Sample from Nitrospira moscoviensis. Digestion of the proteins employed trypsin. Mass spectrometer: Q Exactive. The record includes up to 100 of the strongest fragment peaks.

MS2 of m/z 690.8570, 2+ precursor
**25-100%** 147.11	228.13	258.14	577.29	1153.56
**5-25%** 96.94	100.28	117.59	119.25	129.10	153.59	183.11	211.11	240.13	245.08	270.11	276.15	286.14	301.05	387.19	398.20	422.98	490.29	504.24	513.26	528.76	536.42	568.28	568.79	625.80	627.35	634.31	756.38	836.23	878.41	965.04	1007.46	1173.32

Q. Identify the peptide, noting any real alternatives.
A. {"INPGDKEHTLEK": "99%"}

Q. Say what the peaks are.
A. 577.29 [y10 2+]; 228.13 [b2]; 258.14 [y2-H2O]; 147.11 [y1]; 129.10 [y1-H2O]; 276.15 [y2]; 568.79 [y10-NH3 2+]; 568.28 [y10-H2O 2+]; 211.11 [b2-NH3]; 528.76 [y9 2+]; 270.11 [internal-PGD]; 627.35 [y5]; 625.80 [y11-NH3 2+]; 756.38 [y6]; 490.29 [y4]; 634.31 [y11 2+]

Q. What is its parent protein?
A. UDP-glucose/GDP-mannose dehydrogenase family protein (NITMOv2_3370, A0A0K2GGL3), residues 155 to 166.

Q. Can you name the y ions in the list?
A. y1, y2, y4, y5, y6, y9, y10 and y11.